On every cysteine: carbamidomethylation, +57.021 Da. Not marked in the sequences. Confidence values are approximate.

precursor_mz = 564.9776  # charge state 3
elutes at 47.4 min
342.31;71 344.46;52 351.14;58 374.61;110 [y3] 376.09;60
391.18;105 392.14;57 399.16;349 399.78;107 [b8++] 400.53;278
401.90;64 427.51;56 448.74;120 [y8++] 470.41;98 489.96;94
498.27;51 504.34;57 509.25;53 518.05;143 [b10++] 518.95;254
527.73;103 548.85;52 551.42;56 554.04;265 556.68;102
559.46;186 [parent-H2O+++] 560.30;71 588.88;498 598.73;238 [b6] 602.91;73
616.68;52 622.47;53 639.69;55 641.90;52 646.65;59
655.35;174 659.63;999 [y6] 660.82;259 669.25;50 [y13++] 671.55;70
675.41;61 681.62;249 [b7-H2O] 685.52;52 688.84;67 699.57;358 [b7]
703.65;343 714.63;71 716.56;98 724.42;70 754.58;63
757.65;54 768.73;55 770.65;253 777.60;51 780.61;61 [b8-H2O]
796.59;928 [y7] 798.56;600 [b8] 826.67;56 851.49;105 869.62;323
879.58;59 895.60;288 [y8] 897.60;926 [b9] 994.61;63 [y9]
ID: RAEAVATVVHAVDQAR, 0.99
Formula: C71H121N25O23
Precursor error: +2.5 ppm
Cleavages seen: 7 of 15
Protein match: Titin (TTN, A0ABM5EUM0)
Protein positions: 666-681
Neutral mass: 1691.911 Da

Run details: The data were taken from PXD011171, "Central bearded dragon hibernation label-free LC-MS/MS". Species: Pogona vitticeps. Protease for the digest: trypsin. Data were collected on Orbitrap Fusion Lumos. Low-resolution MS/MS; allow 0.5 m/z on fragment masses.